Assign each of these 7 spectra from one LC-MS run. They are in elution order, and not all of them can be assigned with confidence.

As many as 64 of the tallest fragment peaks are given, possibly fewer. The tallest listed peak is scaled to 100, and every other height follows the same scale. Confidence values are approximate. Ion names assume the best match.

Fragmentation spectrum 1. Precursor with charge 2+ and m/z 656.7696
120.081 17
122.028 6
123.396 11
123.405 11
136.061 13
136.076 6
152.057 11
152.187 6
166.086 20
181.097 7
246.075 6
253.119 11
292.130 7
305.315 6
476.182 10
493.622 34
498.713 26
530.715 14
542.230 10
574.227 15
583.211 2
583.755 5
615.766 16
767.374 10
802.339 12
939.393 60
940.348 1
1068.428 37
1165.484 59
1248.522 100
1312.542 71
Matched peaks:
939.39: y7
1165.48: y9
1068.43: y8
166.09: y1
120.08: immonium F
574.23: b9^2
530.72: b8^2
802.34: y6
253.12: y2
181.10: b2-64
136.08: immonium Y
Rank 1: M[Oxidation]PEHRDYDSF [almost certain]
Monoisotopic mass: 1311.5190 Da; Backbone bonds with an ion: 6 of 9

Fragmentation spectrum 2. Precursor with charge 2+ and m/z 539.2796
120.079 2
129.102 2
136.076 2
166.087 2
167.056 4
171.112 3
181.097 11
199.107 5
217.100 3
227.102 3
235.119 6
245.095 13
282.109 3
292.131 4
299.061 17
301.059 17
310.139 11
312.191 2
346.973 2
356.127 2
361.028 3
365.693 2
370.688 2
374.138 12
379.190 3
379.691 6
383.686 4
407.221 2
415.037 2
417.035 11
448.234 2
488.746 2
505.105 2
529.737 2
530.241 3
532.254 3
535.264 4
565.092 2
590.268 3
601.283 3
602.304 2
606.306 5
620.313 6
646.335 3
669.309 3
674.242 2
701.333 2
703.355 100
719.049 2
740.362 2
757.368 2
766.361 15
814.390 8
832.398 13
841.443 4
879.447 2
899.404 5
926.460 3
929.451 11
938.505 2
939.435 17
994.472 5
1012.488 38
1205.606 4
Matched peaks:
766.36: y7
181.10: b2-18
199.11: b2
841.44: b8
383.69: y7^2
532.25: y5
171.11: a2
669.31: y6
879.45: y8
488.75: y9^2
166.09: y1
312.19: b3
120.08: immonium F
Rank 1: TPLPHGTHAF [highly likely]
Monoisotopic mass: 1076.5403 Da; Backbone bonds with an ion: 7 of 9

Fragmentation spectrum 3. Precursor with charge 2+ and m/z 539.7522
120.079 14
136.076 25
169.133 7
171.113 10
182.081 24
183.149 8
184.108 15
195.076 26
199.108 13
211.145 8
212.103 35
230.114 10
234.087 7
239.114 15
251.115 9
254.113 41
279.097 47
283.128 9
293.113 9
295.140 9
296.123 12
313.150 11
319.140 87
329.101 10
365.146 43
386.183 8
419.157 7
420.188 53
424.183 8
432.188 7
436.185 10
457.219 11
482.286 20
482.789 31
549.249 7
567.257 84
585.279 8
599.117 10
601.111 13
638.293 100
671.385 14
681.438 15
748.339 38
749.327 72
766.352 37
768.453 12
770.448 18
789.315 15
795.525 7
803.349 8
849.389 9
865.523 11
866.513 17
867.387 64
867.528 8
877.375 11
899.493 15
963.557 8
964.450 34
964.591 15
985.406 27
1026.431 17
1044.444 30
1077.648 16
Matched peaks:
638.29: y5
319.14: y2
567.26: y4
749.33: y6-17
420.19: y3
748.34: y6-18
766.35: y6
212.10: b2
964.45: y8
195.08: b2-17
136.08: immonium Y
182.08: y1
239.11: int TH
184.11: a2
120.08: immonium F
199.11: int PT
296.12: b3-17
457.22: int AFTH
313.15: b3
171.11: int PT-28
230.11: int TQ
295.14: b3-18
849.39: y7-18
424.18: b4-17
386.18: int FTH
549.25: y4-18
Rank 1: NPTQAFTHY [almost certain]
Monoisotopic mass: 1077.4880 Da; Backbone bonds with an ion: 8 of 8

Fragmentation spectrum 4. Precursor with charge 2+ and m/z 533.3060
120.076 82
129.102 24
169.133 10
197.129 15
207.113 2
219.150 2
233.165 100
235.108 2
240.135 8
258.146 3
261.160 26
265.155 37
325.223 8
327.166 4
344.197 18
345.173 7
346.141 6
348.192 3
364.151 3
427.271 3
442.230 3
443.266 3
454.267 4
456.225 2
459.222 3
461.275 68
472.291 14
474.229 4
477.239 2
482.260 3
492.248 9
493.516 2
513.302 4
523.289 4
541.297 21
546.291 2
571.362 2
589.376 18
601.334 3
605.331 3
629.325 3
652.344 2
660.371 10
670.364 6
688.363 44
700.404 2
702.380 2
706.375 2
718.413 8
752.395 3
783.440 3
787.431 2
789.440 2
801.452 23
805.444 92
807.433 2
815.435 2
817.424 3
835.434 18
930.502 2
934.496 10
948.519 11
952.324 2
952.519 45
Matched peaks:
233.17: a2
805.44: y7
461.28: y4
952.52: y8
265.16: y2
261.16: b2
801.45: b7
589.38: y5
344.20: int PVF
197.13: int PV
472.29: int KPVF
948.52: b8
934.50: y8-18
169.13: int PV-28
492.25: int FSEK
718.41: y6
325.22: int KPV
240.14: int EK-18
346.14: int FSE-18
454.27: int EKPV
783.44: b7-18
364.15: int FSE
348.19: b3
258.15: int EK
605.33: b5
443.27: y4-18
442.23: int SEKP
459.22: b4-18
787.43: y7-18
235.11: int FS
477.24: b4
700.40: y6-18
930.50: b8-18
702.38: b6
207.11: int FS-28
Rank 1: IFSEKPVFV [almost certain]
Monoisotopic mass: 1064.5906 Da; Backbone bonds with an ion: 8 of 8

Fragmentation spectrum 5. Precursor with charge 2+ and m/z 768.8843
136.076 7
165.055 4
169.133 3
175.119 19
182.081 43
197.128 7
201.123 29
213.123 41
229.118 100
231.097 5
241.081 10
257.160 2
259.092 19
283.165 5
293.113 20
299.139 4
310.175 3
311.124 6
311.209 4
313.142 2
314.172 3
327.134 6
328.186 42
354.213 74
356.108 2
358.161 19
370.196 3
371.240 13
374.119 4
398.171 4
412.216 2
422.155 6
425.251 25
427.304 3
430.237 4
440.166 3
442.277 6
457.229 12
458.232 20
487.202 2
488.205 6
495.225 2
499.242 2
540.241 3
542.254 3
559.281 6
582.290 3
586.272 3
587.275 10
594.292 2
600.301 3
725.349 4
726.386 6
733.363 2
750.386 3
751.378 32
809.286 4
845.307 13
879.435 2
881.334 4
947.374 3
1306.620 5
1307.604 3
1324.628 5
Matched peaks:
213.12: y2
1306.62: b15-18
1324.63: b15
725.35: b8
314.17: y3
879.44: b10
Rank 1: GPSPADLSPGASSVTPP [more likely than not]; alternatively IETPNGLGPAGTDTPP [less likely]
The fragments do not clearly separate these candidates.

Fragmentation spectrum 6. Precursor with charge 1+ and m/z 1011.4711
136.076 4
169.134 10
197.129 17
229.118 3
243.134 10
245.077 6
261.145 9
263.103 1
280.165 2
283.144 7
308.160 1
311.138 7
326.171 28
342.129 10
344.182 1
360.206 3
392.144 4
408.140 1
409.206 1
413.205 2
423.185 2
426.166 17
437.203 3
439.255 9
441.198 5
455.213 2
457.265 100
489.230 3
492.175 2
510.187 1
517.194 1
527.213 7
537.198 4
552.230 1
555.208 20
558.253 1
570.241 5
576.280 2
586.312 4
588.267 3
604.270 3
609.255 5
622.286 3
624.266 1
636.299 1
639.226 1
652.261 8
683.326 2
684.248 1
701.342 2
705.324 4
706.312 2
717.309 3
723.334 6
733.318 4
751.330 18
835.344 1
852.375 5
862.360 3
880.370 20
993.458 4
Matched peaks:
457.27: y4
326.17: int EPV
880.37: b7
555.21: b4
751.33: b6
426.17: b3
197.13: int PV
243.13: y2-18
342.13: int DEP
169.13: int PV-28
261.15: y2
439.26: y4-18
652.26: b5
527.21: a4
311.14: b2
283.14: a2
723.33: a6
245.08: int DE
441.20: int DEPV
852.38: a7
586.31: y5
733.32: b6-18
136.08: immonium Y
993.46: precursor-18
392.14: int FDE
537.20: b4-18
229.12: int VE
862.36: b7-18
701.34: y6
455.21: int EPVE
683.33: y6-18
624.27: a5
263.10: int FD
308.16: int EPV-18
Rank 1: YFDEPVEL [almost certain]
Monoisotopic mass: 1010.4597 Da; Backbone bonds with an ion: 6 of 7

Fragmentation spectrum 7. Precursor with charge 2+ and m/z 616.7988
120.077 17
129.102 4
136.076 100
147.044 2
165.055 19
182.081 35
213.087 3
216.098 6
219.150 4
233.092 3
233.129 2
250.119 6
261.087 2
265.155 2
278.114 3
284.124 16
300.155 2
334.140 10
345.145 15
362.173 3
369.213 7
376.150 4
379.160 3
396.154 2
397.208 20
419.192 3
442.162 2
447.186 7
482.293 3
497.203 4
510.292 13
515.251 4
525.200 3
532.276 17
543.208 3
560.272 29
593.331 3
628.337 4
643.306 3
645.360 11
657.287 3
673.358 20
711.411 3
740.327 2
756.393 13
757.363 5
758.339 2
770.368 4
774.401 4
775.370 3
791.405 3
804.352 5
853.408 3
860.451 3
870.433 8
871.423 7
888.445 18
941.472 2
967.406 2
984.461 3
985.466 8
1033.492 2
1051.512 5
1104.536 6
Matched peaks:
136.08: immonium Y
182.08: y1
560.27: b5
673.36: b6
397.21: int PDAL
888.45: b8
532.28: a5
284.12: int PDA
345.15: y2
510.29: int PDALI
756.39: b7-18
645.36: a6
870.43: b8-18
871.42: b8-17
447.19: b4
216.10: int TN
250.12: int NY-28
1051.51: b9
774.40: b7
376.15: b3
213.09: int PD
860.45: a8
278.11: int NY
379.16: int TNY
543.21: y4-17
419.19: a4
300.16: int DAL
233.13: a2
1033.49: b9-18
442.16: y3-17
Rank 1: YPDALITNYY [almost certain]
Monoisotopic mass: 1231.5761 Da; Backbone bonds with an ion: 7 of 9

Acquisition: Organism: Homo sapiens. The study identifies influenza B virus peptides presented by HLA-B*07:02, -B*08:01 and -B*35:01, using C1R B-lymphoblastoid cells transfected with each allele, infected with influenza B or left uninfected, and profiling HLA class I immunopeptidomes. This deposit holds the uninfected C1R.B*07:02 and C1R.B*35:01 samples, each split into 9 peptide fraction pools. Sample conditions: strain: C1R.B*35:01; material: B-lymphoblastoid cells; genotype: transfected with HLA-B*35:01; treatment: uninfected; extract: HLA class I peptides immunopurified with W6/32 antibody; fraction: pool 4. The spectra come from peptides that were not subjected to protease digestion. Run on Q Exactive.